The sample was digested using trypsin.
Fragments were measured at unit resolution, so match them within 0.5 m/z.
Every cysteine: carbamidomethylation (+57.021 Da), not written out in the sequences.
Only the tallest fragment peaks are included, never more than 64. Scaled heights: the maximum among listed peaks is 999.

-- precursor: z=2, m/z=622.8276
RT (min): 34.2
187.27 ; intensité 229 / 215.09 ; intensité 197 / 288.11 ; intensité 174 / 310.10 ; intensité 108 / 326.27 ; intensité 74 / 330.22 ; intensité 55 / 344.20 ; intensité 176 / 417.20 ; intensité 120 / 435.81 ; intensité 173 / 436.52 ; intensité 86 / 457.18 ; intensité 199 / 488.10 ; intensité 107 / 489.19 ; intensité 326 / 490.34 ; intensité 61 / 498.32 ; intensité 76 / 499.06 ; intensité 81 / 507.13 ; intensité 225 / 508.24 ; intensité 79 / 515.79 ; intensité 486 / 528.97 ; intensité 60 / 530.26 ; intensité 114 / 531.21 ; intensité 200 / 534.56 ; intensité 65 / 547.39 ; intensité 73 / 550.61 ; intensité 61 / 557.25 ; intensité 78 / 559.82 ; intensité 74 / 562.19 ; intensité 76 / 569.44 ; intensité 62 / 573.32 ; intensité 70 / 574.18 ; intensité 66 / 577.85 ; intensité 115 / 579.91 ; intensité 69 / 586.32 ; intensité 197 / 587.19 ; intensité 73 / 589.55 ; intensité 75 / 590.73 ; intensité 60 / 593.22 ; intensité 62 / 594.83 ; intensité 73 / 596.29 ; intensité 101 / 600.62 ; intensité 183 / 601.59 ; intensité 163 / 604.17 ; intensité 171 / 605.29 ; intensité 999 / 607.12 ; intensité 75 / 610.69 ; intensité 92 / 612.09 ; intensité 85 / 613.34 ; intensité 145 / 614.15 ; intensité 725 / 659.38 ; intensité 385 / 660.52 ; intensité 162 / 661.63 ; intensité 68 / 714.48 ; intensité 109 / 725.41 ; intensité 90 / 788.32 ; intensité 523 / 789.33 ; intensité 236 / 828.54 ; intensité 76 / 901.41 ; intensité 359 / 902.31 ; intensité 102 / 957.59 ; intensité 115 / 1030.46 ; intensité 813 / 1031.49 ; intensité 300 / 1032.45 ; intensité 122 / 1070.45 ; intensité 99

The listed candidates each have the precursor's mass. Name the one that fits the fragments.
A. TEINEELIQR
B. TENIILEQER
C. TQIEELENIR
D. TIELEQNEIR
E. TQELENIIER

It is D, TIELEQNEIR. Looking at matched b and y ions, we get 6 for A, 2 for B, 8 for C, 17 for D and 6 for E.

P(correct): 0.99
What each peak is:
y8	1030.46
precursor-H2O++	614.15
y6	788.32
y8++	515.79
y5	659.38
y7	901.41
y8 isotope	1031.49
y6 isotope	789.33
y4	531.21
b4	457.18
b2	215.09
b5	586.32
b3	344.20
y2	288.11
y5 isotope	660.52
y3	417.20
y7 isotope	902.31
b9	1070.45
b5 isotope	587.19
y5++	330.22